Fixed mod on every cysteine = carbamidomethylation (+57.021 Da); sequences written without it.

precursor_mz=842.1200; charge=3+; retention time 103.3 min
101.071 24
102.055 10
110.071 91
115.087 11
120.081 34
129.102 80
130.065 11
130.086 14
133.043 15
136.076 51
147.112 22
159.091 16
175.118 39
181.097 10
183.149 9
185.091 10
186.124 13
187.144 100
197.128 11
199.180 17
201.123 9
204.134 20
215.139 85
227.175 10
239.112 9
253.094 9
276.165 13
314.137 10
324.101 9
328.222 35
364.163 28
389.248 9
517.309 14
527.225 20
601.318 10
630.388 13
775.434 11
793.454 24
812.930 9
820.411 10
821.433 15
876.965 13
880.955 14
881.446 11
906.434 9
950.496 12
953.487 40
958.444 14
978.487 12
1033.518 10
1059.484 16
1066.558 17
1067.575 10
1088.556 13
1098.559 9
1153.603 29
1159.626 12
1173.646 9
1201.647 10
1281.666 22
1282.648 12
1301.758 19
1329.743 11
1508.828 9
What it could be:
1) TLLLQGHHDKVQSLCYLQLTR with an M+1 precursor (0.75)
2) TLLLQGHHDKVQ[+0.9840]SLCYLQLTR (0.10)
Species: Homo sapiens
Labelled peaks (top candidate): a2 187.144; imm H 110.071; b2 215.139; imm Y 136.076; y7 953.487; y1 175.118; b3 328.222; y9 1153.603; y6 793.454; imm Q 101.071; y10 1281.666; int(LL-CO) 199.180; y8 1066.558; imm C(cam) 133.043; y14^2+ 880.955; y4 517.309; y5 630.388; y3-H2O^2+ 186.124; y2 276.165; y6-H2O 775.434; b2-H2O 197.128; int(LL) 227.175; y17-NH3^2+ 1033.518; int(CY) 324.101; y12 1508.828; int(HD) 253.094; y3 389.248; y18^2+ 1098.559; int(SL) 201.123

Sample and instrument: In terms of species, the sample is from Homo sapiens. Conditions of this sample: material: primary fibroblasts; treatment: untreated control; extract: cytoplasmic fraction; method: LC-MS/MS data-dependent, Q Exactive, label-free. Digestion: trypsin. The experiment used HCD for fragmentation.